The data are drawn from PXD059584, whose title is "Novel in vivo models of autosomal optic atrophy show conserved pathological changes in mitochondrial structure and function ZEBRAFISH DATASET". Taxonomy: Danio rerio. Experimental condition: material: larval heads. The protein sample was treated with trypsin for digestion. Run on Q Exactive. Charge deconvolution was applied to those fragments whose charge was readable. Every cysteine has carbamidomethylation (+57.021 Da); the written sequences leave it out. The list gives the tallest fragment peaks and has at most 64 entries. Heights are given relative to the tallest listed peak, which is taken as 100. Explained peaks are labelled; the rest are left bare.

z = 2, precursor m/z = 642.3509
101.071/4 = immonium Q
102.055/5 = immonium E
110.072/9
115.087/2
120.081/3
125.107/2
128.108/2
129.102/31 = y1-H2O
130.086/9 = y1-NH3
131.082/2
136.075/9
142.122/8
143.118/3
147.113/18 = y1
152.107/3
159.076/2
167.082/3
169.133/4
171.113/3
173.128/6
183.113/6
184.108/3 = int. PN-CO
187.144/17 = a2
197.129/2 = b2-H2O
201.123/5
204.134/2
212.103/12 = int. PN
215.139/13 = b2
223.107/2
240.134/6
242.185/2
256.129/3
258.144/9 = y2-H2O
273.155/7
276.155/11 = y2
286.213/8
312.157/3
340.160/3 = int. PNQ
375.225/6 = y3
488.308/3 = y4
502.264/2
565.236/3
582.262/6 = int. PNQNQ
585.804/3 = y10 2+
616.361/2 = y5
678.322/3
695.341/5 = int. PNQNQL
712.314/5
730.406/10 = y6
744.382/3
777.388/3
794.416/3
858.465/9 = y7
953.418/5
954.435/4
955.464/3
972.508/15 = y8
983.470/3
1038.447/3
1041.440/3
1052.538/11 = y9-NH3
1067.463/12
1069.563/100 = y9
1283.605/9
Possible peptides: {"LTPNQNQLVEK": "99%"}
Modifications: none | Precursor error: -0.7 ppm | Explained intensity: 64% | Residues the ladder does not order: none